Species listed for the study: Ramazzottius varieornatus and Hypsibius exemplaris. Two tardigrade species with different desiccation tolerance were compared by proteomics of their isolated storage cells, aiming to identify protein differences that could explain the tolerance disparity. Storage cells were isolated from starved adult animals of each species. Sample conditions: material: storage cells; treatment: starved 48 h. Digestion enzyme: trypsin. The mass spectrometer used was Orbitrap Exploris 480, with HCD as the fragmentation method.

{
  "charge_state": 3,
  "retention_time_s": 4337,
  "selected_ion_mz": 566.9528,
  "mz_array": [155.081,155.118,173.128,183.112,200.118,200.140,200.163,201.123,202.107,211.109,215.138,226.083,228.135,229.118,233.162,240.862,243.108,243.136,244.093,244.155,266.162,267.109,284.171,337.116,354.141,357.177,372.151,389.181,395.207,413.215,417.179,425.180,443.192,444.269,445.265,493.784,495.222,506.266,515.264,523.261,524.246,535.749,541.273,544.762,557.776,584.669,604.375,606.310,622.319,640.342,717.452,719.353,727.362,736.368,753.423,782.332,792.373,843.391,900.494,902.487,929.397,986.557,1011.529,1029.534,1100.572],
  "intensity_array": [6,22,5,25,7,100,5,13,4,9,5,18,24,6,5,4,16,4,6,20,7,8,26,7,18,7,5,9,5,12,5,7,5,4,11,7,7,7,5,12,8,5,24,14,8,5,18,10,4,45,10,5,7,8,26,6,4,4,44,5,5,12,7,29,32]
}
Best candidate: NLENQAEFLVQEHK (99%)
Modifications: none | Elemental formula: C74H115N21O25 | Monoisotopic mass: 1697.8373 Da | Intensity explained: 66% | Bond coverage: 10 of 13 | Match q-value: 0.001 | Protein: Spectrin beta chain (RvY_10260-1, A0A1D1VL71) | Location: 2177-2190 | Species: Ramazzottius varieornatus | Observed mass: 1697.837 Da | Residues the ladder does not order: N1-L2, N4-Q5, H13-K14
Labelled peaks:
200.140  a2+
640.342  y5+
900.494  y7+
1100.572  y9+
1029.534  y8+
753.423  y6+
284.171  y2+
541.273  y4+
228.135  b2+
354.141  internal-ENQ-H2O
226.083  internal-EN-H2O
243.108  internal-NQ
523.261  y4-H2O+
413.215  y3+
606.310  y10-NH3++
211.109  b2-NH3+
524.246  y4-NH3+
267.109  internal-EH
736.368  y12++
1011.529  y8-H2O+
506.266  y8-H2O++
357.177  b3+
266.162  y2-H2O+
727.362  y12-H2O++
782.332  b7-NH3+
244.093  internal-EN
395.207  y3-H2O+
929.397  b8-NH3+
215.138  internal-LE-CO
372.151  internal-ENQ
443.192  internal-ENQA
243.136  internal-LE